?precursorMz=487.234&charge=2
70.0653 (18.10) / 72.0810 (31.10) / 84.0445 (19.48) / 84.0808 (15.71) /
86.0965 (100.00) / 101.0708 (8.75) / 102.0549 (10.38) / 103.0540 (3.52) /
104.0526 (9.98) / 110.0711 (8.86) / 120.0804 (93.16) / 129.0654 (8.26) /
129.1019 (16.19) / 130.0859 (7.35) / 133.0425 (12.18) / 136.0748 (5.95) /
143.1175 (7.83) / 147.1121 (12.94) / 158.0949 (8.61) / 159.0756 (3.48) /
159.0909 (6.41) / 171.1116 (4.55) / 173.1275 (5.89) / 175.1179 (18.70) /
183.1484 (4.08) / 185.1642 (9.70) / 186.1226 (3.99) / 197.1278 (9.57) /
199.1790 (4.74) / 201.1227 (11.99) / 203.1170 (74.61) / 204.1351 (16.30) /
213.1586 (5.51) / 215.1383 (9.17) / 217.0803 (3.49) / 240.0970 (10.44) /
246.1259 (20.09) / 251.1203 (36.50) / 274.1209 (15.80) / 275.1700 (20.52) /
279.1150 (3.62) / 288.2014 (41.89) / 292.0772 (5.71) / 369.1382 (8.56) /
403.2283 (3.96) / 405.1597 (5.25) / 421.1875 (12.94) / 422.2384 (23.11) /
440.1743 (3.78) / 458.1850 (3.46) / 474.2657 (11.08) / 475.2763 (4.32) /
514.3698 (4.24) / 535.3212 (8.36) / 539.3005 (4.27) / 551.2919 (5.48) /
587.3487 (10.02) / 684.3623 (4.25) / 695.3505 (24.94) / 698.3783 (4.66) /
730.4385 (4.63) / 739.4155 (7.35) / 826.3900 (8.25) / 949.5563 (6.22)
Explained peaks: 147.1121 y1+ +K, 204.1351 y2+ +G, 275.1700 y3+ +A, 422.2384 y4+ +F, 535.3212 y5+ +I, 695.3505 y6+ +C(cam), 826.3900 y7+ +M, 279.1150 b2+ +FM, 129.1019 y1-H2O+, 130.0859 y1-NH3+, 186.1226 y2-H2O+, 251.1203 a2+, 405.1597 int(MC(cam)I), 421.1875 int(C(cam)IF), 84.0808 imm K-NH3, 86.0965 imm L/I, 104.0526 imm M, 120.0804 imm F, 133.0425 imm C(cam)
Assignment: FMC(cam)IFAGK (prob. 99%)
Elemental formula: C45H68N10O10S2
Bond coverage: 7 of 7
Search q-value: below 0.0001
Source protein: NRCAM (MEDL_64353, A0A8S3VCR4)
Position in protein: 335-342
Precursor neutral mass: 972.453 Da
Further peaks fit a co-eluting peptide: EQEALSSQLADLR/3 at m/z 487.25, with 175.1179 y1+, 288.2014 y2+, 403.2283 y3+, 458.1850 b4+, 474.2657 y4+, 587.3487 y5+

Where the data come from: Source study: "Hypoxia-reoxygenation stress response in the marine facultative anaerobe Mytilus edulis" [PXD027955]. The analysed material came from Mytilus edulis. Sample conditions: material: digestive gland mitochondria; extract: phosphoprotein enrichment; treatment: hypoxia-reoxygenation (10 min anoxia, 15 min reoxygenation). Protein cleavage by trypsin. Instrument for these spectra: Q Exactive.